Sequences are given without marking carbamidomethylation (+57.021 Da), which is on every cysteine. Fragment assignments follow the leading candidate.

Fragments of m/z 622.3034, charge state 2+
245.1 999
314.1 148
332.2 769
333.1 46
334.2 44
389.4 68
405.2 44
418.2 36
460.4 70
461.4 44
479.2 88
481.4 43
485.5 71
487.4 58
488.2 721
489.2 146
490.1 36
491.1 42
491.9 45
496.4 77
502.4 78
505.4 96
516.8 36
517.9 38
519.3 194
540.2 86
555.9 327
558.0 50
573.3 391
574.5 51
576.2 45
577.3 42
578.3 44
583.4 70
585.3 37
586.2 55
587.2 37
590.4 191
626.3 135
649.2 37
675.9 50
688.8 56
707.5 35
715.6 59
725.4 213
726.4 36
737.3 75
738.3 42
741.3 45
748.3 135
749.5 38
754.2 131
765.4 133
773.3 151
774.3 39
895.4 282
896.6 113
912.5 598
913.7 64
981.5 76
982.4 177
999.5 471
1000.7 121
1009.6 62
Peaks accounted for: y2 at 245.1; y3 at 332.2; y4 at 479.2; y5 at 626.3; y6 at 725.4; y9 at 1009.6; b4 at 405.2; b5 at 519.3; b7 at 765.4; b8 at 912.5; b9 at 999.5; y3-H2O at 314.1; b7-NH3 at 748.3; b8-NH3 at 895.4; b9-H2O at 981.5; b9-NH3 at 982.4; y6 M+1 at 726.4; b8 M+1 at 913.7; b9 M+1 at 1000.7
First choice: YAIGNVFFSPE, probability 0.99
PTMs: none
Chemical formula: C60H82N12O17
Cleavages seen: 7 of 10
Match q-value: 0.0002
Taxon: Schizosaccharomyces pombe
Residues the ladder does not order: Y1-A2, I3-G4, P10-E11

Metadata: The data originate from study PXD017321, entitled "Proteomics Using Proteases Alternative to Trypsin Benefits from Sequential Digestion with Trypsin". The sample was obtained from Schizosaccharomyces pombe OY26. Experimental condition: strain: oy26; material: whole cell lysate; extract: in-gel digest with GluC. Protein digestion was performed with Glu-C. The spectra come from LTQ Orbitrap Elite, and fragmentation was by CID. Expect fragment mass errors of up to 0.5 m/z.